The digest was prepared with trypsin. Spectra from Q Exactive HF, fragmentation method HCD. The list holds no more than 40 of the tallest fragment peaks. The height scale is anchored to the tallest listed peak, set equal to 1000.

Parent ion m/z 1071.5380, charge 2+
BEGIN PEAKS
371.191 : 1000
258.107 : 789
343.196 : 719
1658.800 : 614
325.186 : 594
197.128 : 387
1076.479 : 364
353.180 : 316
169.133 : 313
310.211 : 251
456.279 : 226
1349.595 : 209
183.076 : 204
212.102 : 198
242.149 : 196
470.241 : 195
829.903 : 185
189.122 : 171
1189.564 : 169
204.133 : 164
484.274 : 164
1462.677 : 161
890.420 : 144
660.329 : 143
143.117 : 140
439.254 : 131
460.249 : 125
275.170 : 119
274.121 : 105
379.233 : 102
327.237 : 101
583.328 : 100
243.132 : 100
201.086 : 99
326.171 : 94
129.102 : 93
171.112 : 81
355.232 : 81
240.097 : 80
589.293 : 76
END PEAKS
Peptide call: EAGLIPVLC(+57.02)IGETEAENAAGK - 0.99
Modified residues: carbamidomethylation on C9
Formula: C91H152N24O33S
Share of listed intensity explained: 84%
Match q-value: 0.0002
Precursor neutral mass: 2141.061 Da
Assignments: 129.102 = y(1)-H2O+; 143.117 = internal-GL-CO; 169.133 = internal-PV-CO; 171.112 = internal-GL; 183.076 = b(2)-H2O+; 197.128 = internal-PV; 201.086 = b(2)+; 204.133 = y(2)+; 240.097 = b(3)-H2O+; 242.149 = internal-AGL; 258.107 = b(3)+; 274.121 = internal-LC(+57.02); 275.170 = y(3)+; 310.211 = internal-IPV; 343.196 = a(4)+; 353.180 = b(4)-H2O+; 355.232 = internal-AGLI; 371.191 = b(4)+; 456.279 = a(5)+; 460.249 = y(5)+; 470.241 = internal-PVLC(+57.02); 484.274 = b(5)+; 583.328 = internal-PVLC(+57.02)I; 589.293 = y(6)+; 660.329 = y(7)+; 829.903 = y(16)++; 890.420 = y(9)+; 1076.479 = y(11)+; 1189.564 = y(12)+; 1349.595 = y(13)+; 1462.677 = y(14)+; 1658.800 = y(16)+